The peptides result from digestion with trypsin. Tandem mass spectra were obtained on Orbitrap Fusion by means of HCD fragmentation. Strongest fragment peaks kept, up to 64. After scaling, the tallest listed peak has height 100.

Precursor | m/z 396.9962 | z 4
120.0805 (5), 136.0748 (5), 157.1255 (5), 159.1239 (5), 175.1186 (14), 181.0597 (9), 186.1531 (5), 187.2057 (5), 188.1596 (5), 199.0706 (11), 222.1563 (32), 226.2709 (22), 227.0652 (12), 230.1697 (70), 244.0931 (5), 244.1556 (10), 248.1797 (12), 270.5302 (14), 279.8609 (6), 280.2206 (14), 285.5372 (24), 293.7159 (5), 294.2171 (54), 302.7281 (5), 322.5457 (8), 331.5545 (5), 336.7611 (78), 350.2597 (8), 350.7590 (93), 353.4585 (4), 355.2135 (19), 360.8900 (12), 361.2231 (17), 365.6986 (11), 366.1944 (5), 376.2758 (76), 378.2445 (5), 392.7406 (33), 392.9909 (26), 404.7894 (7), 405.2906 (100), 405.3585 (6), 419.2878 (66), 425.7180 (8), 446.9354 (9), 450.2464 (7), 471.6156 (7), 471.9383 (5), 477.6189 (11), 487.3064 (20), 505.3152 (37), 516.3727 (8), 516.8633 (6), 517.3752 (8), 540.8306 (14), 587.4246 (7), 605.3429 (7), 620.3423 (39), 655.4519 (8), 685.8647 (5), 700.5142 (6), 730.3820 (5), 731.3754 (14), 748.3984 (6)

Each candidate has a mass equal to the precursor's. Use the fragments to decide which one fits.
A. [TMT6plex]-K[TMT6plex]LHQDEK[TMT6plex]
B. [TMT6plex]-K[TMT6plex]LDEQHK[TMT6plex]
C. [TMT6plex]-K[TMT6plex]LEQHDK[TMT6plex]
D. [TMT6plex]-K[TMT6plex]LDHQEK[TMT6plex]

Answer: A
Matched b and y ion counts: 14 for A, 6 for B, 6 for C and 9 for D.

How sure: confident
What each peak is: 350.76 is b2++ | 376.28 is y1 | 230.17 is tag ion | 419.29 is b3++ | 294.22 is b1++ | 620.34 is y3 | 505.32 is y2 | 392.74 is precursor-NH3++++ | 392.99 is precursor-NH3++++ isotope | 487.31 is y2-H2O | 731.38 is y4-NH3 | 540.83 is b5++ | 360.89 is b5+++ | 365.70 is y4-H2O++ | 244.16 is y2-H2O++ | 322.55 is b4+++ | 605.34 is b6++ | 587.42 is b1 | 700.51 is b2 | 748.40 is y4 | 279.86 is b3+++ | 730.38 is y4-H2O | 366.19 is y4-NH3++ | 244.09 is int(QD)